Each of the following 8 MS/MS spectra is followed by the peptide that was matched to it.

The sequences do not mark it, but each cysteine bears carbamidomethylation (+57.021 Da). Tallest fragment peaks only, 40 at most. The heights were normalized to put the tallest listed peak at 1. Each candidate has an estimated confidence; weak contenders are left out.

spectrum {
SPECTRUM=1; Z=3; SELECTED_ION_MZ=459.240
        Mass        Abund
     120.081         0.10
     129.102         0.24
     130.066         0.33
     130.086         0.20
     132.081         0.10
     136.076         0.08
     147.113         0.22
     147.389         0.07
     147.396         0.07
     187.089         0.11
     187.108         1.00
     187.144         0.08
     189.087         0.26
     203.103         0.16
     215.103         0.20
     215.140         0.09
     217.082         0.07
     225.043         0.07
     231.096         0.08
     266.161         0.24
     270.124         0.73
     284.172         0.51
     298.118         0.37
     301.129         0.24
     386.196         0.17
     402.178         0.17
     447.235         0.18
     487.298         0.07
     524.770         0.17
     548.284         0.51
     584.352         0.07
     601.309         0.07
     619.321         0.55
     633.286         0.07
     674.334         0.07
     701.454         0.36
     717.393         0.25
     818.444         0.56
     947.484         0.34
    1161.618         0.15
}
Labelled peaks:
  147.11 y1 +K
  717.39 y6
  818.44 y7 +T
  947.48 y8 +E
  524.77 y9++ +T
  1161.62 y10 +L
  215.10 b2 +DV
  129.10 y1-H2O
  130.09 y1-NH3
  187.11 a2
Call: DVLTETGEIDRK 99%

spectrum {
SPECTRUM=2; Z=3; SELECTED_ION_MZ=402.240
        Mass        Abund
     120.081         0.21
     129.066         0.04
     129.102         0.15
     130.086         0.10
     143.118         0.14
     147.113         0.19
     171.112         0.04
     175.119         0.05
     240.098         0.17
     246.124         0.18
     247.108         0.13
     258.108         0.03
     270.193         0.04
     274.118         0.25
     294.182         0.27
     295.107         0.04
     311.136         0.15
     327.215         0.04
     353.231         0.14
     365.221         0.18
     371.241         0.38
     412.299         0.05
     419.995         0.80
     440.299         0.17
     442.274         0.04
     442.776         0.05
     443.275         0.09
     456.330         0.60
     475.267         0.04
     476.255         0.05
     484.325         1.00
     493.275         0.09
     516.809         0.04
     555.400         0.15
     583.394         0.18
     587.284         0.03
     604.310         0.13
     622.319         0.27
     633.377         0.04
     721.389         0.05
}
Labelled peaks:
  147.11 y1 +K
  294.18 y2 +F
  365.22 y3 +A
  493.28 y4 +Q
  622.32 y5 +E
  721.39 y6 +V
  270.19 b2 +RI
  371.24 b3 +T
  484.33 b4 +L
  583.39 b5 +V
  129.10 y1-H2O
  130.09 y1-NH3
  475.27 y4-H2O
  476.26 y4-NH3
  604.31 y5-H2O
  353.23 b3-H2O
  456.33 a4
  555.40 a5
  240.10 int(EQ-H2O)
  258.11 int(EQ)
  120.08 imm(F)
Call: RITLVEQAFK 99%

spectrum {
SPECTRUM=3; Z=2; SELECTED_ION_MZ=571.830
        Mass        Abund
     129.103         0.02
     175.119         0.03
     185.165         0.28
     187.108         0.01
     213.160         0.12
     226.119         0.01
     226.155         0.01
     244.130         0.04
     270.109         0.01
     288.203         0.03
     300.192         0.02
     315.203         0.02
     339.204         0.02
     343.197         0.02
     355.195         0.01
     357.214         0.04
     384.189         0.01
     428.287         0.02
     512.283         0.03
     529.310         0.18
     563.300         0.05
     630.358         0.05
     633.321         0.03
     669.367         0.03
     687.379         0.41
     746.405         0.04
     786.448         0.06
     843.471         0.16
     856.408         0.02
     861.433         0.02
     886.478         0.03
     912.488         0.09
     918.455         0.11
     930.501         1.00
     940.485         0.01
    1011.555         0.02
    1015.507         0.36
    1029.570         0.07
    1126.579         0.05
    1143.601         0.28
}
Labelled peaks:
  175.12 y1 +R
  529.31 y5
  630.36 y6 +T
  687.38 y7 +G
  786.45 y8 +V
  843.47 y9 +G
  930.50 y10 +S
  1029.57 y11 +V
  213.16 b2 +IV
  300.19 b3 +S
  357.21 b4 +G
  512.28 y5-NH3
  669.37 y7-H2O
  912.49 y10-H2O
  1011.56 y11-H2O
  339.20 b4-H2O
  185.17 a2
  187.11 int(VS)
  226.12 int(VSG-H2O)
  244.13 int(VSG)
  343.20 int(VSGV)
Call: IVSGVGTPGTVR 99%

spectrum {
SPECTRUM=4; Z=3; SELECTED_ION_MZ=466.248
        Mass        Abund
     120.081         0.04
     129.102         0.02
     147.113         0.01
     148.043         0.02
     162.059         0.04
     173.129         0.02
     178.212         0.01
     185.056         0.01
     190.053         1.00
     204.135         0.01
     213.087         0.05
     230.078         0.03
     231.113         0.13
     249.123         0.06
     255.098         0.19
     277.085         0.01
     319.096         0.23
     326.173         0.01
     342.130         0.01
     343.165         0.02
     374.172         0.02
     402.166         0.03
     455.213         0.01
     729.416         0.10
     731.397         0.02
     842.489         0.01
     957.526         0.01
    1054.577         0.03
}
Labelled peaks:
  147.11 y1 +K
  729.42 y6
  957.53 y8 +DI
  1054.58 y9 +P
  230.08 b2 +ND
  343.17 b3 +I
  129.10 y1-H2O
Call: NDIPDIPEDIKK 90%

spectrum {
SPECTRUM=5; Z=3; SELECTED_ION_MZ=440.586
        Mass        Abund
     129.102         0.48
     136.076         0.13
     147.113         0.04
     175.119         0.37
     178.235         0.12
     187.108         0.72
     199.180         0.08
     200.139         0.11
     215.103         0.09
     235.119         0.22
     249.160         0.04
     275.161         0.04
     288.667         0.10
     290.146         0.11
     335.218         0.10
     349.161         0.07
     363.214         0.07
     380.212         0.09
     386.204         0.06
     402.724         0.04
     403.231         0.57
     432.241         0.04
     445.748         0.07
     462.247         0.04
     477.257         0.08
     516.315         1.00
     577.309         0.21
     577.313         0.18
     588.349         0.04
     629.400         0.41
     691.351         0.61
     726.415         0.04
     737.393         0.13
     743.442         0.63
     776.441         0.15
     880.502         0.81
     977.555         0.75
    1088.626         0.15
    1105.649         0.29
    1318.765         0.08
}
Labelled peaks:
  175.12 y1 +R
  290.15 y2 +D
  403.23 y3 +L
  516.32 y4 +L
  629.40 y5 +I
  743.44 y6 +N
  880.50 y7 +H
  977.56 y8 +P
  1105.65 y9 +K
  215.10 b2 +DV
  577.31 b5 +KPH
  691.35 b6 +N
  402.72 b7++ +I
  386.20 y3-NH3
  726.42 y6-NH3
  432.24 y7-NH3++
  1088.63 y9-NH3
  187.11 a2
  235.12 int(PH)
  349.16 int(PHN)
  363.21 int(KPH)
  462.25 int(PHNI)
  477.26 int(KPHN)
Call: DVKPHNILLDR 99%

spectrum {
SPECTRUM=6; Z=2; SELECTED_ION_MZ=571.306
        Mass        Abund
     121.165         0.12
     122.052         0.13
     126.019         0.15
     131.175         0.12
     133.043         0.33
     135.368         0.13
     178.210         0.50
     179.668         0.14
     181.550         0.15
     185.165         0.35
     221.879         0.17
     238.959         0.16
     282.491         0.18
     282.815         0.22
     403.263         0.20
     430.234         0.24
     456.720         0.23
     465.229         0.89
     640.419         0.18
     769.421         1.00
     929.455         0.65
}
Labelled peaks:
  430.23 y4
  769.42 y7 +PNK
  929.46 y8 +C
  465.23 y8++
  456.72 y8-NH3++
  185.17 a2
  133.04 imm(C(cam))
Call: LVCPNKPEGK 90%

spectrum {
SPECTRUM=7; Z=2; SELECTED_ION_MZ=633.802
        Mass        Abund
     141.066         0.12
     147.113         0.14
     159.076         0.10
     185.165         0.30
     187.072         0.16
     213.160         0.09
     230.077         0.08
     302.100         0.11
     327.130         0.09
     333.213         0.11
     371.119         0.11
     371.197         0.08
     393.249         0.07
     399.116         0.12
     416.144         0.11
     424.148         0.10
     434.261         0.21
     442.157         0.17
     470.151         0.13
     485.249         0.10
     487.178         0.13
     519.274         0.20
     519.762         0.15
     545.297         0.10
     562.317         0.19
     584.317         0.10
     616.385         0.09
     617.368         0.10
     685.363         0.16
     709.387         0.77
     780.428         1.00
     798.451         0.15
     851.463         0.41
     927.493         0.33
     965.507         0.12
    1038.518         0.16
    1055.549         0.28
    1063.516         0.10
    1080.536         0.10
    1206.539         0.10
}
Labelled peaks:
  147.11 y1 +K
  333.21 y3 +SV
  434.26 y4 +T
  562.32 y5 +Q
  709.39 y6 +F
  780.43 y7 +A
  851.46 y8 +A
  965.51 y9 +N
  1080.54 y10 +D
  187.07 b2 +AD
  302.10 b3 +D
  416.14 b4 +N
  487.18 b5 +A
  545.30 y5-NH3
  1063.52 y10-NH3
  399.12 b4-NH3
  470.15 b5-NH3
  159.08 a2
  230.08 int(DN)
Call: ADDNAAFQTSVK 99%

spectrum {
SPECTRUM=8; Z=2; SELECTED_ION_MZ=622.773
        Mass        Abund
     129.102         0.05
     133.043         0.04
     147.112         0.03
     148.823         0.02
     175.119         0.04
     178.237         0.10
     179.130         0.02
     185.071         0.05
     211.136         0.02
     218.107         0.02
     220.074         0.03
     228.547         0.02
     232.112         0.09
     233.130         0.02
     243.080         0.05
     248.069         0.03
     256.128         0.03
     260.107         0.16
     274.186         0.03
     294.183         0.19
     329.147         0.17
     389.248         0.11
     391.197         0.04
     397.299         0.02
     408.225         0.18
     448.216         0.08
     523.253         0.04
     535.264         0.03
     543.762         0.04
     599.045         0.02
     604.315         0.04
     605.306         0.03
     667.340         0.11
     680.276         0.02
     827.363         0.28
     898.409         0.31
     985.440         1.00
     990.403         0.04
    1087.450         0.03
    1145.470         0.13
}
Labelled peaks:
  175.12 y1 +R
  389.25 y3 +TL
  667.34 y5 +YD
  827.36 y6 +C
  898.41 y7 +A
  985.44 y8 +S
  1145.47 y9 +C
  260.11 b2 +VC
  232.11 a2
  220.07 int(CS-CO)
  248.07 int(CS)
  133.04 imm(C(cam))
Call: VCSACYDTLR 99%

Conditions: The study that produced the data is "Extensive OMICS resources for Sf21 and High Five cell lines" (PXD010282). The study covers Spodoptera frugiperda and Trichoplusia ni. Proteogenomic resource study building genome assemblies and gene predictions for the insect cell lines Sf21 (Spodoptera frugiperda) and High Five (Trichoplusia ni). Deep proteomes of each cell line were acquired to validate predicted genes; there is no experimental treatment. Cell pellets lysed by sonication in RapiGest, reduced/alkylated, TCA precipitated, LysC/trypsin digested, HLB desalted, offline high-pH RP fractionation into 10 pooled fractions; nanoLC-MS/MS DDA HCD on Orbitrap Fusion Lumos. Digestion: trypsin. Fragments with a clear isotope pattern were recalculated as singly charged ions.